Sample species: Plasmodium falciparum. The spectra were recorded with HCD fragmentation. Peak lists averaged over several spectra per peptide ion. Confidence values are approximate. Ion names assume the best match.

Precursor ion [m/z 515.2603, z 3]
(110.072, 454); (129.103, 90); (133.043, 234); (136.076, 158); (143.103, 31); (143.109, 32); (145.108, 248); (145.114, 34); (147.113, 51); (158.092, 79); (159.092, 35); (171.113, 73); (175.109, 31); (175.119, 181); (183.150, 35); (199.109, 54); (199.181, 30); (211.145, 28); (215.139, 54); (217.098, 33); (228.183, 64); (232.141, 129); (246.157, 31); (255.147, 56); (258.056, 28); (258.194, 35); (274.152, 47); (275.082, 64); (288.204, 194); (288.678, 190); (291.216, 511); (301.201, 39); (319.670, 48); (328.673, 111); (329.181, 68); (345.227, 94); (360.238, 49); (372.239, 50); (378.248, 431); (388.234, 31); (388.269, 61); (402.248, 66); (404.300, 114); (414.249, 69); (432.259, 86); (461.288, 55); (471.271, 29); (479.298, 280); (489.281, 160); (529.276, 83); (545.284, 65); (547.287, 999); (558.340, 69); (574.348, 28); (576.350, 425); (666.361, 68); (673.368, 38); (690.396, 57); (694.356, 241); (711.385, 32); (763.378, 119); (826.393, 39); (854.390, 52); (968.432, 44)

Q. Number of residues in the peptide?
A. Residue count: 11.

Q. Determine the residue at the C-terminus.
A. Lysine, symbol K.

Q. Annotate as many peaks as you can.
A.
133.043,imm(C(cam))
145.108,cleaved tag
171.113,internal PT-CO
199.109,internal PT
232.141,b1
275.082,internal C[Carbamidomethyl]N
288.678,y4++
291.216,y1
345.227,b2
360.238,y2-H2O
378.248,y2
414.249,b3-H2O
432.259,b3
461.288,y3-H2O
479.298,y3
529.276,b4-H2O
547.287,b4
558.340,y4-H2O
576.350,y4
666.361,a5
673.368,y5-NH3
690.396,y5
694.356,b5
826.393,a6
854.390,b6
968.432,b7

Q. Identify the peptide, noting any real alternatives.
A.
- [iTRAQ4plex]-SLSDFC[Carbamidomethyl]NPTSK[iTRAQ4plex] (confidence 99%)

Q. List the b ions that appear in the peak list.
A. b1, b2, b3, b4, b5, b6 and b7.

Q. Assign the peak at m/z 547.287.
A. The ion at m/z 547.287 is b4, corresponding to the first 4 residues (SLSD), charge 1+.

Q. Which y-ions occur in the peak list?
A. y1, y2, y3, y4 and y5.